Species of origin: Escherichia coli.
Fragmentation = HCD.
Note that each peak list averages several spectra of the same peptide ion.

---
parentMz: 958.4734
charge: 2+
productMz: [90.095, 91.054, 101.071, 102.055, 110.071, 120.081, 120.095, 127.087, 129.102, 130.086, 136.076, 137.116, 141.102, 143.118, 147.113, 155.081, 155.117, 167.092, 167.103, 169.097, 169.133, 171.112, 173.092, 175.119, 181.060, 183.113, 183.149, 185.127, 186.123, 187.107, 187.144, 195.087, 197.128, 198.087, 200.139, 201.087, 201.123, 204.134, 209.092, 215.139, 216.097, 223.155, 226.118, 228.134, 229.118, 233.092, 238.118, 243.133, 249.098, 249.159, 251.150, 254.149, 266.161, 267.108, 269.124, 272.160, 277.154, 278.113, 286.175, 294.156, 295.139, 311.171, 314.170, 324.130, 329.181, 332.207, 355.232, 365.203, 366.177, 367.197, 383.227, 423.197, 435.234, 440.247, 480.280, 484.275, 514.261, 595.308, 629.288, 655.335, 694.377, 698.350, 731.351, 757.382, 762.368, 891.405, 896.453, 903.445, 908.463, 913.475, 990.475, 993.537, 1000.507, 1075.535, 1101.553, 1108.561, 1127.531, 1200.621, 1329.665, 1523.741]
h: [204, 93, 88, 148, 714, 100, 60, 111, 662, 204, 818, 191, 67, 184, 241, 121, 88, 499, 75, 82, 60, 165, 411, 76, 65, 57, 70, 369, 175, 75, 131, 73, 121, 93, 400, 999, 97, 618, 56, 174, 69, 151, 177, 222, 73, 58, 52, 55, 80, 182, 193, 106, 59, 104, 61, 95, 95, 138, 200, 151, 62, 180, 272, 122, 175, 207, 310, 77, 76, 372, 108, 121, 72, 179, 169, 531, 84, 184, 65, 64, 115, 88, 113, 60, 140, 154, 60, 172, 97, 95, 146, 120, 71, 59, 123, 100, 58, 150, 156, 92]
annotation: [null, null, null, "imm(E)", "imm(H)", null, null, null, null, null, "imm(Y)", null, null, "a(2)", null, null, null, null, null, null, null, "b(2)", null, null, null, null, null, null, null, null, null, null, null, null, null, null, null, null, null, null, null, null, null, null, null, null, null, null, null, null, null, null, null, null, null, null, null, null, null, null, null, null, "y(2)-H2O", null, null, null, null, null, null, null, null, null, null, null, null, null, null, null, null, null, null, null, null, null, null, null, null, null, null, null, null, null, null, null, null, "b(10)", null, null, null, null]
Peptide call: GIT[+56.0262]INTSHVEYDTPTR[+56.0262]
Est. probability: 0.60
Not ruled out: none in contention